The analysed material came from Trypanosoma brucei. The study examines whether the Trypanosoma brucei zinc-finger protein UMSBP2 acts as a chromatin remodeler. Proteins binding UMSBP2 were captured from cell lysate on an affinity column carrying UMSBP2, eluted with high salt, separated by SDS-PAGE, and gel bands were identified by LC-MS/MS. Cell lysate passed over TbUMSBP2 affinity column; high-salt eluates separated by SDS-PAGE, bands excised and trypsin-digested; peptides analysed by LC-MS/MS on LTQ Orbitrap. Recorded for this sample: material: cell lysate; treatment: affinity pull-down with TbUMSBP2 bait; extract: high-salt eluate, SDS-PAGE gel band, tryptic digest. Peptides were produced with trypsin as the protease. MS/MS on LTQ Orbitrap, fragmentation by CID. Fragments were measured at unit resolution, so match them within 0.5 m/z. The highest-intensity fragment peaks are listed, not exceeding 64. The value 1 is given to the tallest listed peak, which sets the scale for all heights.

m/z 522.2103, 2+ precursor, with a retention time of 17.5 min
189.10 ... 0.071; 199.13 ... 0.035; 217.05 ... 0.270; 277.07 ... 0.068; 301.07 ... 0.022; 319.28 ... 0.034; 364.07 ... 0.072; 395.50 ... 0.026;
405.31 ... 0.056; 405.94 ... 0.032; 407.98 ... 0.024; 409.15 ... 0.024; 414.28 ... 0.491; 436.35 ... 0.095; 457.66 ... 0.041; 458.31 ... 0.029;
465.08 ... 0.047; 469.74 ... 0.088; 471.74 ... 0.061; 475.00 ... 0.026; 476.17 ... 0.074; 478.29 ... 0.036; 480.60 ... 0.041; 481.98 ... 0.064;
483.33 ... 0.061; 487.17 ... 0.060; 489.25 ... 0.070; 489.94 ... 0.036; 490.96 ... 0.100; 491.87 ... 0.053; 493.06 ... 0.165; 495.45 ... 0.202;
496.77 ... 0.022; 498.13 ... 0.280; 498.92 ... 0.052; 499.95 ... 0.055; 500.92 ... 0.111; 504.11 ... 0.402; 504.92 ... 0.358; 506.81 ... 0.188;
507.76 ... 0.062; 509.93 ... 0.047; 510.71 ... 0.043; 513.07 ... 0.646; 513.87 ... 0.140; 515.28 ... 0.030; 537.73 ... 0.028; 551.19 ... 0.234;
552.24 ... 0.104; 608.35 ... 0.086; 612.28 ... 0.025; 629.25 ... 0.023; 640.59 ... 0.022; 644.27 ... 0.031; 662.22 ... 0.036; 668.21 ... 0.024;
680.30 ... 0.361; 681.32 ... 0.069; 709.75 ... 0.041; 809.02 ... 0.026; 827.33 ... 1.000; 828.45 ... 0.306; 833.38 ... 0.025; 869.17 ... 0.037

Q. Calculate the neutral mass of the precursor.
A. The m/z less the proton mass (1.00728), all multiplied by 2, is 1042.406 Da.

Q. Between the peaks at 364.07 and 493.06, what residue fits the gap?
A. Peak-to-peak difference 128.99; matches glutamate (E), residue mass 129.04.

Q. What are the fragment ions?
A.
436.35	y3
551.19	y4
680.30	y5
827.33	y6
414.28	y6²⁺
217.05	b2
364.07	b3
493.06	b4
608.35	b5
869.17	b7
662.22	y5-H2O
469.74	y7-H2O²⁺
199.13	b2-H2O
189.10	a2
513.07	precursor-H2O²⁺
552.24	y4 13C
828.45	y6 13C

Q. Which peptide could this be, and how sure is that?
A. SEFEDTC(cam)R, 99%

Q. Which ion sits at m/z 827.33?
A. That's y6 at m/z 827.33, in other words the last 6 residues (FEDTCR), charge 1+.

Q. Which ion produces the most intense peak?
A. m/z 827.33 is assigned as y6, that is, the last 6 residues (FEDTCR), charge 1+.

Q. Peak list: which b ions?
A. b2, b3, b4, b5 and b7.

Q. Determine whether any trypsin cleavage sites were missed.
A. Missed cleavages: none.